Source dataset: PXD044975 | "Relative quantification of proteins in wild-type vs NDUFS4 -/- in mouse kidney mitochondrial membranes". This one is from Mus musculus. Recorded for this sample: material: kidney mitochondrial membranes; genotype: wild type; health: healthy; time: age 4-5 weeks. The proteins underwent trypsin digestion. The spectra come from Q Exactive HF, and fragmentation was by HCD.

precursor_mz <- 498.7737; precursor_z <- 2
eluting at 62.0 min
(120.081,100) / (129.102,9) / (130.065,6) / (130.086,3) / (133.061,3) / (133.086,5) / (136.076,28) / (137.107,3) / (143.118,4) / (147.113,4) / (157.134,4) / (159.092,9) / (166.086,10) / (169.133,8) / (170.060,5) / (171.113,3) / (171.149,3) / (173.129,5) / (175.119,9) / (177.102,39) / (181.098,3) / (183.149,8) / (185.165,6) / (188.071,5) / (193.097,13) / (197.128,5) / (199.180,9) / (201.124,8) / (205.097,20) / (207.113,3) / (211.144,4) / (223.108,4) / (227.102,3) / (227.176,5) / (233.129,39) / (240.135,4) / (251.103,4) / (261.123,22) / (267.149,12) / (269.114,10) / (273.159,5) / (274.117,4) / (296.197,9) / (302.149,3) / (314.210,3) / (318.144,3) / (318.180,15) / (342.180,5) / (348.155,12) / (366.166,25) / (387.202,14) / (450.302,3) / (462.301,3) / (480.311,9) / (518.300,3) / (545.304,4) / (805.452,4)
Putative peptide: GFLISIPYS
Reliability: 98%
Precursor mass error: +0.1 ppm
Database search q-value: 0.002
Protein match: Na(+)/dicarboxylate cotransporter 3 (Slc13a3, Q91Y63)
Residues: 231-239
Species: Mus musculus
Neutral mass: 995.533 Da
Peptide ends: one end was not made by the enzyme
Order taken from the database: G1-F2, I4-S5, Y8-S9
Fragment matches: 120.08 is Imm-F; 136.08 is Imm-Y; 173.13 is internal IS-CO; 177.10 is a2; 183.15 is internal IP-CO; 199.18 is internal LI-CO; 201.12 is internal IS; 205.10 is b2; 211.14 is internal IP; 227.18 is internal LI; 233.13 is internal PY-CO; 251.10 is y2-H2O; 261.12 is internal PY; 269.11 is y2; 296.20 is internal LIS-H2O; 314.21 is internal LIS; 318.18 is b3; 348.16 is y3-H2O; 366.17 is y3; 518.30 is b5